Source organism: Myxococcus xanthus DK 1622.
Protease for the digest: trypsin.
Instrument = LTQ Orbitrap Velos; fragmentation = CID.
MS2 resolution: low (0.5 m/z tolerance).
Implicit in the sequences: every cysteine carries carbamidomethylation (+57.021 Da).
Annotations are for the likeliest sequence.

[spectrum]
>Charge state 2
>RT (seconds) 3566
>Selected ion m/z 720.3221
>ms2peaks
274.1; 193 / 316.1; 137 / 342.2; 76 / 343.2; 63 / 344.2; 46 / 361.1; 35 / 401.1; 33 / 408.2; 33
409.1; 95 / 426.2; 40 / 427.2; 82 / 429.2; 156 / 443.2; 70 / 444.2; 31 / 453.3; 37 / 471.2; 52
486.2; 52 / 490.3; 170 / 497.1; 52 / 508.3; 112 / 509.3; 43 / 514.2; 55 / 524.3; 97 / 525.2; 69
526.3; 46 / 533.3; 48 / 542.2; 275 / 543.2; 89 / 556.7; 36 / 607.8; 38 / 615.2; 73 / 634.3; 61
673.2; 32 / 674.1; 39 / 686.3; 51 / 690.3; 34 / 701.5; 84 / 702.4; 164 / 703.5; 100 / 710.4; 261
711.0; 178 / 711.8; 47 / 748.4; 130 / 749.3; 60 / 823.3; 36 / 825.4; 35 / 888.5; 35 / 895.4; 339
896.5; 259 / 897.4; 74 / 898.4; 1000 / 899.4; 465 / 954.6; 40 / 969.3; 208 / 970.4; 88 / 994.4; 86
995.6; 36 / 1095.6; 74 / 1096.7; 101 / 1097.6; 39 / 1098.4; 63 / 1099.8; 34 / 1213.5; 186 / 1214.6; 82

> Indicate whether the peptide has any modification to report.
No modification to report.

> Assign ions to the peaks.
{"y4": 486.2, "y5 +E": 615.2, "y6 +A": 686.3, "y7++ +D": 401.1, "y8 +P": 898.4, "y9 +A": 969.3, "y10 +E": 1098.4, "y11 +D": 1213.5, "b3 +LLD": 342.2, "b4 +E": 471.2, "b5 +A": 542.2, "b8 +PDA": 825.4, "b9 +E": 954.6, "b4-H2O": 453.3, "b5-H2O": 524.3, "a4": 443.2, "a5": 514.2, "b5 isotope": 543.2, "y8 isotope": 899.4, "y9 isotope": 970.4, "y11 isotope": 1214.6}

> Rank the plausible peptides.
LLDEAPDAECHLG (0.99)

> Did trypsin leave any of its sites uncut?
None were missed.

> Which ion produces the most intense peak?
The ion y8 gives the peak at m/z 898.4; it corresponds to the last 8 residues (PDAECHLG), charge 1+.

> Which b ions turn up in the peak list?
b3, b4, b5, b8 and b9.